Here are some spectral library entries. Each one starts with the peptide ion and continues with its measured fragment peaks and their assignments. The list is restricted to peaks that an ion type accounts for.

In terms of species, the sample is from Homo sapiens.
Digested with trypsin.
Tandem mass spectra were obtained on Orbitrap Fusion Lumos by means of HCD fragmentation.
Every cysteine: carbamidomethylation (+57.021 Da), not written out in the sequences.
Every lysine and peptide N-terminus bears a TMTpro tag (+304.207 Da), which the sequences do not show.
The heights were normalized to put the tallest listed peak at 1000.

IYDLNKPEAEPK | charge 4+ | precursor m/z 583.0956
> 199.108, 101 "internal PE-CO"
> 227.103, 219 "internal PE"
> 274.690, 298 "y2^2"
> 298.140, 176 "internal PEA"
> 305.215, 261 "cleaved tag"
> 418.299, 183 "b1"
> 427.183, 127 "internal PEAE"
> 451.321, 245 "y1"
> 487.778, 58 "y6^2"
> 547.353, 60 "internal NK"
> 548.373, 1000 "y2"
> 581.362, 75 "b2"
> 659.406, 61 "y3-H2O"
> 678.413, 667 "b6^2"
> 696.390, 490 "b3"
> 748.453, 81 "y4"
> 809.473, 148 "b4"
> 923.516, 81 "b5"
> 974.548, 110 "y6"
Match probability: 0.99

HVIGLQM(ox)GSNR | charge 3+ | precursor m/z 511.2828
> 175.119, 46 "y1"
> 221.640, 267 "b1^2"
> 271.174, 180 "b2^2"
> 305.214, 41 "cleaved tag"
> 327.717, 35 "b3^2"
> 345.653, 45 "y6-H2O^2"
> 356.227, 221 "b4^2"
> 414.279, 105 "a1"
> 433.215, 181 "y4"
> 442.274, 1000 "b1"
> 513.347, 55 "a2"
> 516.252, 177 "y5-CH4SO"
> 541.342, 399 "b2"
> 580.250, 125 "y5"
> 644.311, 201 "y6-CH4SO"
> 654.427, 56 "b3"
> 691.283, 46 "y6-NH3"
> 708.309, 95 "y6"
> 711.448, 104 "b4"
> 757.395, 61 "y7-CH4SO"
> 814.416, 443 "y8-CH4SO"
> 821.393, 36 "y7"
> 824.531, 38 "b5"
> 878.414, 197 "y8"
> 927.500, 121 "y9-CH4SO"
> 991.498, 38 "y9"
Match probability: 0.99

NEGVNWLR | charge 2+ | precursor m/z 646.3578
> 159.092, 530 "W immonium"
> 175.119, 799 "y1"
> 271.177, 115 "y2-NH3"
> 288.203, 114 "y2"
> 419.258, 132 "b1"
> 474.282, 122 "y3"
> 548.301, 194 "b2"
> 571.299, 147 "y4-NH3"
> 605.322, 245 "b3"
> 637.846, 209 "p-NH3^2"
> 704.390, 374 "b4"
> 744.415, 724 "y6"
> 818.433, 1000 "b5"
> 873.457, 182 "y7"
> 976.517, 156 "a6"
> 1004.511, 303 "b6"
Match probability: 0.99